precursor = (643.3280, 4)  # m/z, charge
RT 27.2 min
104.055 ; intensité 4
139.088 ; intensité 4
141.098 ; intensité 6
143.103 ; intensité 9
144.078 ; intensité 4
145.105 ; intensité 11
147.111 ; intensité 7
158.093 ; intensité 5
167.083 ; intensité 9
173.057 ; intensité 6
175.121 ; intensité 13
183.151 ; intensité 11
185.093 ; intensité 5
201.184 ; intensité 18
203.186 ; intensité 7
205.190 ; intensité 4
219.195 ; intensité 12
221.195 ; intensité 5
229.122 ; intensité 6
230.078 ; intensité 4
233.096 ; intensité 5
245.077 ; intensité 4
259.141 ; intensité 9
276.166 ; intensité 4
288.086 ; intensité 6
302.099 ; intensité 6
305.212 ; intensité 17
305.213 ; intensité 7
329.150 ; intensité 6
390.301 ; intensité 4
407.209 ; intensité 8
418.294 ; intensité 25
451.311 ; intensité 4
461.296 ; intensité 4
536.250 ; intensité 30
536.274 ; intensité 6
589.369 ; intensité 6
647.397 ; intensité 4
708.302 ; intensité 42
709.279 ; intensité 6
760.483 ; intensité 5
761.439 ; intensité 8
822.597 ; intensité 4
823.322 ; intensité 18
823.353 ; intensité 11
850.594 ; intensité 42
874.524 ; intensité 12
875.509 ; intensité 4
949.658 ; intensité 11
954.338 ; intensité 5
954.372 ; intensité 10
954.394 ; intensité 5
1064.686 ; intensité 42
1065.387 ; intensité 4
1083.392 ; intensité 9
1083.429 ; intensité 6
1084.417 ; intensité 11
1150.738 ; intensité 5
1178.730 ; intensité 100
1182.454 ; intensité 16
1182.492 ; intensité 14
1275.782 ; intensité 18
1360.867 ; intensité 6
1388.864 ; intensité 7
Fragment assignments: 175.121 [y1+], 276.166 [y2+], 407.209 [y3+], 536.250 [y4+], 708.302 [y6+], 823.322 [y7+], 954.372 [y8+], 1083.392 [y9+], 1182.492 [y10+], 418.294 [b1+], 850.594 [b2+], 949.658 [b3+], 1064.686 [b4+], 1178.730 [b5+], 1275.782 [b6+], 1388.864 [b7+], 874.524 [b10++], 158.093 [y1-NH3+], 259.141 [y2-NH3+], 1065.387 [y9-H2O+], 390.301 [a1+], 822.597 [a2+], 1150.738 [a5+], 1360.867 [a7+], 230.078 [int(DN)], 233.096 [int(MT)], 245.077 [int(DE)], 302.099 [int(GDE)], 647.397 [int(K[+304.2054]VD)], 761.439 [int(K[+304.2054]VDN)], 104.055 [imm. M], 305.212 [intact tag]
First choice: [+304.2054]-IK[+304.2054]VDNPIVEMDGDEMTR
P(correct): 99%
Modified residues: an iTRAQ 8-plex tag on the N-terminus and an iTRAQ 8-plex tag on K2 | Formula: C95[13C]14H184N28[15N]2O36S2 | Calculated monoisotopic mass: 2569.3341 Da | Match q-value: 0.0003 | Source protein: Isocitrate dehydrogenase [NADP] (Ahy_A07g032256, A0A444YCA5) | Residues: 6-22 | Measured neutral mass: 2569.283 Da | Stretches of unproven order: G12-D13

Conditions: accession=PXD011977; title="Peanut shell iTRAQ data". The analysed material came from Arachis hypogaea. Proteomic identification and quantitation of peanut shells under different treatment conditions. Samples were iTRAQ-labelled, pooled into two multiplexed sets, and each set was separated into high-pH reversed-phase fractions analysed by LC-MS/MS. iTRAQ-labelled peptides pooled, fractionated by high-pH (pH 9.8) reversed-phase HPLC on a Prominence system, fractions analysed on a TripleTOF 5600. enzyme=trypsin. Note that the instrument was TripleTOF 5600.